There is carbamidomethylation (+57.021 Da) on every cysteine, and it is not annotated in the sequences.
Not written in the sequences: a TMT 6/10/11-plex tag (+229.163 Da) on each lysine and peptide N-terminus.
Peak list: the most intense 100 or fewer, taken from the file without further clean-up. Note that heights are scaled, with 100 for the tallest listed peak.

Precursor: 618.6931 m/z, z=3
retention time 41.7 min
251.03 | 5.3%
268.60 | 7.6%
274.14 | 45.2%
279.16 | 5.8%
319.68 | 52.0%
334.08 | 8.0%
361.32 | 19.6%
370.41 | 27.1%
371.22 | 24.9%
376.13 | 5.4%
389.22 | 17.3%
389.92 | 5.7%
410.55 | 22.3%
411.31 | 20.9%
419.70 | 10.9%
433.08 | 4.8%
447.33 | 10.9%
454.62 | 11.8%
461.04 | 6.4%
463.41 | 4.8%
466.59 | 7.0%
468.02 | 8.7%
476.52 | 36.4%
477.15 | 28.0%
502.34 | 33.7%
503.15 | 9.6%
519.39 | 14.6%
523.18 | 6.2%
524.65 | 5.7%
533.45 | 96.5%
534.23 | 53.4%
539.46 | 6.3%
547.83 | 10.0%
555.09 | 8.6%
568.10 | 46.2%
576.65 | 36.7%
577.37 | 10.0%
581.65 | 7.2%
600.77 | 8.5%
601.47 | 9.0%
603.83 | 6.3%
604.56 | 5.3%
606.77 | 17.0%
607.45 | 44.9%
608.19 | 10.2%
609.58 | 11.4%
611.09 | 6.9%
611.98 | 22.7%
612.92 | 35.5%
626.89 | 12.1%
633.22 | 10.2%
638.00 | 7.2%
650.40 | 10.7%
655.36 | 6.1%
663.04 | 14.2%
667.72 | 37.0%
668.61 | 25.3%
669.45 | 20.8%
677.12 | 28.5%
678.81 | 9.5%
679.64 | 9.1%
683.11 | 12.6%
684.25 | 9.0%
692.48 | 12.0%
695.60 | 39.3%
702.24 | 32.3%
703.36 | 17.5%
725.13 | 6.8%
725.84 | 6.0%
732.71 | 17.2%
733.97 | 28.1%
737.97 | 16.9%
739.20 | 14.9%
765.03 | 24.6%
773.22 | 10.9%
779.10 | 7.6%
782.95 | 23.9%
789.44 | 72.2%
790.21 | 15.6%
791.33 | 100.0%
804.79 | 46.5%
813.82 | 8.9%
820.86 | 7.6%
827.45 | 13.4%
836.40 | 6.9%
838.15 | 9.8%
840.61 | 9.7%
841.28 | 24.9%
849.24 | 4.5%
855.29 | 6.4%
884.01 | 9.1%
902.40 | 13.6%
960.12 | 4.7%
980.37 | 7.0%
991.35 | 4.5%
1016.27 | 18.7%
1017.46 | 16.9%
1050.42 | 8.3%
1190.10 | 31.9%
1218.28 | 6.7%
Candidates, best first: {"SHLATVNLSSLLDVR": "confident, 99%"}
Modifications: only the fixed ones | Calculated monoisotopic mass: 1853.0574 Da | Intensity explained: 37% | Backbone bonds with an ion: 10 of 14 | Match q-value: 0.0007 | Source protein: Hematopoietic SH2 domain-containing protein (HSH2D, Q96JZ2) | Protein positions: 223-237 | Organism: Homo sapiens | Observed mass: 1853.057 Da
Ion assignments: 274.14 y2, 389.22 y3, 502.34 y4, 702.24 y6, 789.44 y7, 902.40 y8, 319.68 b4 2+, 370.41 b5 2+, 419.70 b6 2+, 476.52 b7 2+, 533.45 b8 2+, 576.65 b9 2+, 677.12 b11 2+, 791.33 b13 2+, 840.61 b14 2+, 539.46 a3, 612.92 prec-H2O 3+, 503.15 y4 13C, 703.36 y6 13C

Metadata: The sample analysed here came from Homo sapiens. Sample conditions: material: cell line lysate. Cleaved with trypsin. The fragmentation method was CID, and the measurements were made on Orbitrap Fusion. Fragment m/z values are accurate only to about 0.5.